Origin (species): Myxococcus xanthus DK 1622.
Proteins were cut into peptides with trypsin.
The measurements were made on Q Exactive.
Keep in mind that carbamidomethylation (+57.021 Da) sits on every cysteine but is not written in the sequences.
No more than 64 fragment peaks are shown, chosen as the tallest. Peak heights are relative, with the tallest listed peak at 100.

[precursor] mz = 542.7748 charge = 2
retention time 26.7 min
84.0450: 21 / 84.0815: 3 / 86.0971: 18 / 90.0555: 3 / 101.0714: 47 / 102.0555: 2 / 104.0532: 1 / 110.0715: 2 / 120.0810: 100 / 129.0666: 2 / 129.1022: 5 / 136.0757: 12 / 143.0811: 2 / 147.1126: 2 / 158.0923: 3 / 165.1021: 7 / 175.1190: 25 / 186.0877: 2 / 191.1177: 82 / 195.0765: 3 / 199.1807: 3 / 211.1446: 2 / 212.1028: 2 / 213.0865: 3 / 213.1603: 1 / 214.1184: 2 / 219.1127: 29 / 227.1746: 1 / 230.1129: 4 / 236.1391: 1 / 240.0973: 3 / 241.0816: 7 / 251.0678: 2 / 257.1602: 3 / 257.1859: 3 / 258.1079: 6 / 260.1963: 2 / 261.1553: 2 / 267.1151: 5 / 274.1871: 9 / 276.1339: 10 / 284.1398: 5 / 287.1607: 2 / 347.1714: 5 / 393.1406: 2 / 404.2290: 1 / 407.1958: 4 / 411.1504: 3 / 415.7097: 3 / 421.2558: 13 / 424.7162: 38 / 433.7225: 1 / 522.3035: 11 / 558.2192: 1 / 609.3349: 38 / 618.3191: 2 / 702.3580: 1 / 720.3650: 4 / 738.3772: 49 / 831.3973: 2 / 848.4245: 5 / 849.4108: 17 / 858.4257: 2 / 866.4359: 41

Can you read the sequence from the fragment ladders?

The precursor ion (m/z 542.7748, charge 2+) has a neutral mass of 1083.535 Da.

We read the y series from the C-terminus, starting from water plus a proton (19.018):
y1 175.1190: +156.1012 = R
y2 274.1871: +99.0681 = V
y3 421.2558: +147.0687 = F
y4 522.3035: +101.0477 = T
y5 609.3349: +87.0314 = S
y6 738.3772: +129.0423 = E
y7 866.4359: +128.0587 = Q
From the end of the y ladder to the whole peptide (MH+): 218.11 = maybe A + F; order not shown

The b ions, taken from the N-terminus, build up from a proton (1.007):
b2 219.1127: +218.1054 = maybe A + F; order not shown
b3 347.1714: +128.0587 = Q

From these steps alone: [218.1054]QESTFVR.

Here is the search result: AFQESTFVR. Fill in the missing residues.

Gap 218.1054 -> AF (218.106)
The peptide's calculated mass is 1083.535 Da.

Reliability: very strong, 99%
Fragment matches:
imm E-18	84.05
imm Q	101.07
imm E	102.06
imm F	120.08
y1-17	158.09
y1	175.12
a2	191.12
b2	219.11
internal-QE-28	230.11
internal-QE-18	240.10
y2-17	257.16
internal-QE	258.11
y2	274.19
internal-FQ	276.13
b3	347.17
y3-17	404.23
y3	421.26
y7-18^2	424.72
y7^2	433.72
y4	522.30
y5	609.33
y6-18	720.37
y6	738.38
y7-18	848.42
y7-17	849.41
y7	866.44